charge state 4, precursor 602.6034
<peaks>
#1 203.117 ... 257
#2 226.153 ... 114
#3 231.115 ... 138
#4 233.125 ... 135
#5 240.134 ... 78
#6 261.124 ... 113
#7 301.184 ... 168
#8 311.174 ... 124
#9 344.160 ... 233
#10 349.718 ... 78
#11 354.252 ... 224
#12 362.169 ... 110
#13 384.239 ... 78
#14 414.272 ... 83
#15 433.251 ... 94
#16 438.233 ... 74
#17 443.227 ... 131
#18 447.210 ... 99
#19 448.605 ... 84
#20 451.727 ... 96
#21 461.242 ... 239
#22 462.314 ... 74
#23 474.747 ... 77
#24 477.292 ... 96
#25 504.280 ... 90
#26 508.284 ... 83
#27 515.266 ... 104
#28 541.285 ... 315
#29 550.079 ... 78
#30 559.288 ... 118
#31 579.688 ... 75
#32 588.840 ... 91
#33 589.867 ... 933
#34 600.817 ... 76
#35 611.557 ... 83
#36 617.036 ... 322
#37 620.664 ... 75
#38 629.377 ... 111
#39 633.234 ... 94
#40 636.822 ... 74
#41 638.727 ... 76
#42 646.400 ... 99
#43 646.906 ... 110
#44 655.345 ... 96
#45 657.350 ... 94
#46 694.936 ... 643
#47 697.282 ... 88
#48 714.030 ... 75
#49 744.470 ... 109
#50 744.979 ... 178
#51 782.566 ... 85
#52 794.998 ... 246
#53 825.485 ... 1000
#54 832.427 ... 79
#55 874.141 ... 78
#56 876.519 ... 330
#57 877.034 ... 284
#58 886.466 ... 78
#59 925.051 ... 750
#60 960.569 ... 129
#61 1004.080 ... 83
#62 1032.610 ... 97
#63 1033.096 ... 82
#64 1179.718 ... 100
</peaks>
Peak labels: 825.485 y8 | 589.867 y11^2 | 925.051 y17^2 | 694.936 y13^2 | 876.519 y16^2 | 617.036 y17^3 | 541.285 b6-18 | 794.998 y15^2 | 461.242 int. PYTV | 344.160 int. PYT-18 | 354.252 int. PKK | 231.115 b2 | 960.569 y18^2 | 559.288 b6 | 226.153 int. PK | 261.124 int. PY | 362.169 int. PYT | 646.906 y12^2 M+1 | 744.470 y14^2 | 646.400 y12^2 | 1032.610 y20^2 | 477.292 y9^2 | 414.272 y4 | 1004.080 y19^2
Proposed sequence: MVLGSAPYTVPLPKKPVQSGPLK, probability 99%
Modifications: none
Chemical formula: C112H187N27O29S
Backbone bonds with an ion: 14 of 22
Order taken from the database: M1-V2, P13-K14, P16-S19, G20-K23

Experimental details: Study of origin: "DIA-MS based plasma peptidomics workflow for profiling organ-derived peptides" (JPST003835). Taxonomy: Mus musculus. Sample details: material: kidney; extract: endogenous peptide extract. No protease was added before measurement. MS instrument: timsTOF HT.